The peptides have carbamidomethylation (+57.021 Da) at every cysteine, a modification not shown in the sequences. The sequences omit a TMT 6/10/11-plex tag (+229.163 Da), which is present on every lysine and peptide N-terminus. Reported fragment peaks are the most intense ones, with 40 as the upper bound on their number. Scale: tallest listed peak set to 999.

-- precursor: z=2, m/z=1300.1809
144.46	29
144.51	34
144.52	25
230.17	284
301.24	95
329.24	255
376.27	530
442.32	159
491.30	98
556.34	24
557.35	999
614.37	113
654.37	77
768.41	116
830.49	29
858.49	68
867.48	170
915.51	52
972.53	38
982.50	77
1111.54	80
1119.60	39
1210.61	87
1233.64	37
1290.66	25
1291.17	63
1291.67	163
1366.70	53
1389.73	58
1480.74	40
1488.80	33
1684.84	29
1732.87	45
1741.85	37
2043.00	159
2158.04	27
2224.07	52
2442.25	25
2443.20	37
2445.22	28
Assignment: VIDGPFGGFNGVVEDVNYDK
Confidence: 0.99
Modified residues: only the fixed ones
Elemental formula: C113[13C]8H181N25[15N]2O36
Monoisotopic mass: 2598.3372 Da
Precursor mass error: +3.9 ppm
Intensity explained: 95%
Bonds covered: 18 of 19
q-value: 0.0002
Organism: Oceanidesulfovibrio marinus
Residues the ladder does not order: P5-F6
Fragment annotation: 376.27 -> y1 | 491.30 -> y2 | 654.37 -> y3 | 768.41 -> y4 | 867.48 -> y5 | 982.50 -> y6 | 1111.54 -> y7 | 1210.61 -> y8 | 1366.70 -> y10 | 1480.74 -> y11 | 1684.84 -> y13 | 1741.85 -> y14 | 2043.00 -> y17 | 2158.04 -> y18 | 329.24 -> b1 | 442.32 -> b2 | 557.35 -> b3 | 614.37 -> b4 | 858.49 -> b6 | 915.51 -> b7 | 972.53 -> b8 | 1119.60 -> b9 | 1233.64 -> b10 | 1290.66 -> b11 | 1389.73 -> b12 | 1488.80 -> b13 | 1732.87 -> b15 | 2224.07 -> b19 | 301.24 -> a1 | 830.49 -> a6 | 1291.17 -> precursor-H2O++ | 1291.67 -> precursor-NH3++ | 230.17 -> cleaved tag

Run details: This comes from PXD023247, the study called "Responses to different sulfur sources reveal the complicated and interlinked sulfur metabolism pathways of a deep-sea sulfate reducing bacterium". Material from Oceanidesulfovibrio marinus was analysed. The sample: run type: fraction series; strain: CS1; material: cells. Digestion enzyme: trypsin. Precursors were fragmented using HCD; instrument: Q Exactive Plus.